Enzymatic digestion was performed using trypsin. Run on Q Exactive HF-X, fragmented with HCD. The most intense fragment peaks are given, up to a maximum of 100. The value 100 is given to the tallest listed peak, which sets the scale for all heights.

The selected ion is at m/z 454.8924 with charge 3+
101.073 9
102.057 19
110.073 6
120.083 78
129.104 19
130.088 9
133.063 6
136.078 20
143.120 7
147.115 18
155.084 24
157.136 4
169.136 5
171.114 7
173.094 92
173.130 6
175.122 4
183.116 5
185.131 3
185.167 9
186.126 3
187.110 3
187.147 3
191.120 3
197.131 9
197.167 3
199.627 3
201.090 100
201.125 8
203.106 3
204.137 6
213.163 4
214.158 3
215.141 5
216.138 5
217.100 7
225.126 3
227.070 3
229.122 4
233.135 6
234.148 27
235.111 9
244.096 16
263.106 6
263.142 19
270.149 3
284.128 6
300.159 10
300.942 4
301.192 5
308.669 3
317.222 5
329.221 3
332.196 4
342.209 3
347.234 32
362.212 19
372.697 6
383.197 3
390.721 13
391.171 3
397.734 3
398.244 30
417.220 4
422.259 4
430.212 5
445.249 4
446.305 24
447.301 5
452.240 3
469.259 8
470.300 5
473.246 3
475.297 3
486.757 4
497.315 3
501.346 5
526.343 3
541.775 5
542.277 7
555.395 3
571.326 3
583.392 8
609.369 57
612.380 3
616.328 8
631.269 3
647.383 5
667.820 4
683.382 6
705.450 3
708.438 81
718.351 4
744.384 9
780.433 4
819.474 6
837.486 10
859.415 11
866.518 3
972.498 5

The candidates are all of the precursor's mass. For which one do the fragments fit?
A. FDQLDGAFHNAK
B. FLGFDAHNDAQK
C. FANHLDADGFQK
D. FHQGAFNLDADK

Candidate A.

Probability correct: 99%
Peak identities: 120.083 [imm. F], 129.104 [y1-H2O], 147.115 [y1], 859.415 [y8], 300.159 [y5-NH3++], 101.073 [imm. Q], 130.088 [y1-NH3], 235.111 [a2], 744.384 [y7], 201.125 [y2-NH3], 616.328 [y5], 469.259 [y4], 542.277 [y10-NH3++], 372.697 [y7++], 263.106 [b2], 110.073 [imm. H], 541.775 [y10-H2O++], 430.212 [y8++], 972.498 [y9], 332.196 [y3], 486.757 [y9++], 308.669 [y5++], 391.171 [b3]
Likely also present: AEVYVLSK (2+, m/z 454.76): 201.090 [b2], 234.148 [y2], 347.234 [y3], 446.305 [y4], 609.369 [y5], 708.438 [y6], 837.486 [y7]